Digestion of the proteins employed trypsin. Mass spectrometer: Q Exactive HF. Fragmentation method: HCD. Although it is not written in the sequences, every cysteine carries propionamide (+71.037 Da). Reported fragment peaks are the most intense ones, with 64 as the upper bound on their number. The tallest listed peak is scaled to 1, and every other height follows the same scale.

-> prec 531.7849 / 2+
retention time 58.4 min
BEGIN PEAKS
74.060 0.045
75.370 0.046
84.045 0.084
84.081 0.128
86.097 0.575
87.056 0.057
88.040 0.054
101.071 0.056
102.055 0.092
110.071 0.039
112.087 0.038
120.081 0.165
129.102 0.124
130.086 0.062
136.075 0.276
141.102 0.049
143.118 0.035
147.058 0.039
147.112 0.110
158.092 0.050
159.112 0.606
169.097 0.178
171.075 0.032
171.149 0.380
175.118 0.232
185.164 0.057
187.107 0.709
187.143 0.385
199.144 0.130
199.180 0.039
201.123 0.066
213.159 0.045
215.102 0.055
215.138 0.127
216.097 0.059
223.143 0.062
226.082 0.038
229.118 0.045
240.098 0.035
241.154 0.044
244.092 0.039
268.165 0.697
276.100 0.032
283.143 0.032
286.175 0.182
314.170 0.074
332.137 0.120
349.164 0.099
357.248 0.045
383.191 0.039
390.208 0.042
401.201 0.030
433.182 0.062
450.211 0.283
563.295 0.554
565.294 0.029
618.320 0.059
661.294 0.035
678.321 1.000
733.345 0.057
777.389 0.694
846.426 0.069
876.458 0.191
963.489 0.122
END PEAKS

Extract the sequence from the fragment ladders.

With a charge of 2+, the precursor at m/z 531.7849 amounts to 1061.555 Da as a neutral molecule.

y series read C-terminus first; origin at water plus a proton (19.018):
y1 175.118: +156.100 = R
y2 349.164: +174.046 = C(+71.04)
y3 450.211: +101.047 = T
y4 563.295: +113.084 = L/I
y5 678.321: +115.026 = D
y6 777.389: +99.068 = V
y7 876.458: +99.069 = V
y8 963.489: +87.031 = S
Delta (MH+ - last y): 99.07 = V

With a proton (1.007) as the starting point, the b ladder from the N-terminus reads:
b2 187.107: +186.100 = possibly S + V
b3 286.175: +99.068 = V

We match the spectrum to VSVVDLTCR, calculated mass 1061.554 Da. The masses do not tell L from I, so that choice is not read from the ladders.

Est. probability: 0.99
Interpreted peaks: 175.118 -> y1; 349.164 -> y2; 450.211 -> y3; 563.295 -> y4; 678.321 -> y5; 777.389 -> y6; 876.458 -> y7; 963.489 -> y8; 187.107 -> b2; 286.175 -> b3; 158.092 -> y1-NH3; 332.137 -> y2-NH3; 433.182 -> y3-NH3; 661.294 -> y5-NH3; 169.097 -> b2-H2O; 268.165 -> b3-H2O; 159.112 -> a2; 171.149 -> VV-CO internal; 187.143 -> LT-CO internal; 199.144 -> VV internal; 201.123 -> DL-CO internal; 215.102 -> VD internal; 215.138 -> LT internal; 229.118 -> DL internal; 276.100 -> TC internal; 314.170 -> VVD internal; 401.201 -> SVVD internal; 74.060 -> Imm-T; 86.097 -> Imm-L/I; 88.040 -> Imm-D; 112.087 -> Imm-R-NH3